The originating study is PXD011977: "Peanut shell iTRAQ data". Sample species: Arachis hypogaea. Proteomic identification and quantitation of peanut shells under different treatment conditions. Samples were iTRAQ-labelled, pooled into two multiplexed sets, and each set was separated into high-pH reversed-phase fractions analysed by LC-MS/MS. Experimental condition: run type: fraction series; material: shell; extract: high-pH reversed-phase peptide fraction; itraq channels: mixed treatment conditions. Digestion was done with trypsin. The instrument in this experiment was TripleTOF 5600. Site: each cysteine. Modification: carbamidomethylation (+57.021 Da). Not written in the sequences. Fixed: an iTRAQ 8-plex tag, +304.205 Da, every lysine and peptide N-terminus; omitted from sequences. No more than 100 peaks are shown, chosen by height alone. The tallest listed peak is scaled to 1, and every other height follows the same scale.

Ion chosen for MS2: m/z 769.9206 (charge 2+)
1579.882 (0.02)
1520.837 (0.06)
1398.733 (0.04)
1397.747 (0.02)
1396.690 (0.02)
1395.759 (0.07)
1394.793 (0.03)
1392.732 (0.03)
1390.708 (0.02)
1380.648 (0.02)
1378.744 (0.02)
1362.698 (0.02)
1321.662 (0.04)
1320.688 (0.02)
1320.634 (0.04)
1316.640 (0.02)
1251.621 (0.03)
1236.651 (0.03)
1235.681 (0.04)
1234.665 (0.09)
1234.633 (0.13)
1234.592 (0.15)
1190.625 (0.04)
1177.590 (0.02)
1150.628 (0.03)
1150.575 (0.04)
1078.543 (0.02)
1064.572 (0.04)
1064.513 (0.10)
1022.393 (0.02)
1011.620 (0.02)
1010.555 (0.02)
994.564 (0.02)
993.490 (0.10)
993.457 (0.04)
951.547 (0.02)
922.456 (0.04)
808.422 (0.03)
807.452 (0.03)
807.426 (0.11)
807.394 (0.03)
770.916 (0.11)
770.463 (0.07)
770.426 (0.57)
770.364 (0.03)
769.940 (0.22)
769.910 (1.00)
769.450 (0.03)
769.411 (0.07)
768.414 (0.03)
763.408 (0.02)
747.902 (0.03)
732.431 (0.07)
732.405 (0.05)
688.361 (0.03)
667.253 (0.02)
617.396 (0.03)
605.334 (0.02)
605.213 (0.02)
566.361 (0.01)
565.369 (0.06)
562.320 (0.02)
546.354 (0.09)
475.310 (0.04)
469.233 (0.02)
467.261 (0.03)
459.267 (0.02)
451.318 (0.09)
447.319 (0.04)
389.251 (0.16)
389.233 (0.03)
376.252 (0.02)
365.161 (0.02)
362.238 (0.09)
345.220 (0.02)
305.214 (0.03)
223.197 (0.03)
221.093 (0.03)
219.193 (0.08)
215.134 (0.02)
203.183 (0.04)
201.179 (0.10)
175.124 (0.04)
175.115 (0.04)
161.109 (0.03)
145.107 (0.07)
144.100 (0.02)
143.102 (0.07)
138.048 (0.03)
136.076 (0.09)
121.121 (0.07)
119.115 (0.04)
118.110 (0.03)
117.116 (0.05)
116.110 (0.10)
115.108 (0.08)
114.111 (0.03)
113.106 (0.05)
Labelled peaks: 389.251 -> y3, 605.334 -> y5, 807.426 -> y7, 922.456 -> y8, 993.490 -> y9, 1064.513 -> y10, 1177.590 -> y11, 362.238 -> b1, 475.310 -> b2, 546.354 -> b3, 617.396 -> b4, 732.431 -> b5, 1150.575 -> b9, 1251.621 -> b10, 688.361 -> y6-H2O, 447.319 -> a2, 305.214 -> whole tag, 113.106 -> reporter ion, 114.111 -> reporter ion, 115.108 -> reporter ion, 116.110 -> reporter ion, 117.116 -> reporter ion, 118.110 -> reporter ion, 119.115 -> reporter ion, 121.121 -> reporter ion, 808.422 -> y7 isotope
Peptide: GLAADTTTDTIR (confidence 99%)
Formula: C57[13C]7H111N18[15N]O24 | Backbone bonds with an ion: 8 of 11 | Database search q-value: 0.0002 | Protein match: RRM domain-containing protein (Ahy_B03g063115, A0A444ZWB2) | Location: 81-92 | Species: Arachis hypogaea | Neutral mass: 1537.827 Da